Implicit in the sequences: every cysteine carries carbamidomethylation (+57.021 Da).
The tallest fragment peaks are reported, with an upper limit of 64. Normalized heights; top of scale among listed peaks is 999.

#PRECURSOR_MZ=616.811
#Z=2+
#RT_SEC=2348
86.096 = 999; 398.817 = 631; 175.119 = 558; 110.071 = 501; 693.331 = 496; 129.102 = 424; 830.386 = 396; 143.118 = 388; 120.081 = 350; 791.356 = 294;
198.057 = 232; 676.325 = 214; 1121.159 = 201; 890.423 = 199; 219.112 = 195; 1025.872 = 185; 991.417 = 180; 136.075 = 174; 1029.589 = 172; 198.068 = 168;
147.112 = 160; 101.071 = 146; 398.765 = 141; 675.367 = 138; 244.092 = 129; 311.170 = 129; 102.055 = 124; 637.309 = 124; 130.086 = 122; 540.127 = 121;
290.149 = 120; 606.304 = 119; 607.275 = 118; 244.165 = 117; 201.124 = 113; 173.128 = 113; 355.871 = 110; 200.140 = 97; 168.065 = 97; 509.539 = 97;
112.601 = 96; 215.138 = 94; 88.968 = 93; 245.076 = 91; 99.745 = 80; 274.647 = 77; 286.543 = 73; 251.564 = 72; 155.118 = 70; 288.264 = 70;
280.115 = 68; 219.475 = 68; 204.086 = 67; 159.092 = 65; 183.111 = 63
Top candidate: FAALHEFQNR
ID confidence: strong
Runners-up: nothing close
Mods: none | Molecular formula: C56H81N17O15 | From protein: Glycogen [starch] synthase (A0A3Q0KCW2) | Species: Schistosoma mansoni | Observed mass: 1231.607 Da | Order taken from the database: F1-A2, E6-N9
Identified fragments:
| m/z | ion |
|---|---|
| 86.096 | L/I immonium |
| 175.119 | y1 |
| 110.071 | H immonium |
| 693.331 | y5 |
| 830.386 | y6 |
| 120.081 | F immonium |
| 219.112 | b2 |
| 101.071 | Q immonium |
| 102.055 | E immonium |
| 290.149 | b3 |

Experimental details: Species: Schistosoma mansoni. Digestion: trypsin. Instrument used: Q Exactive HF.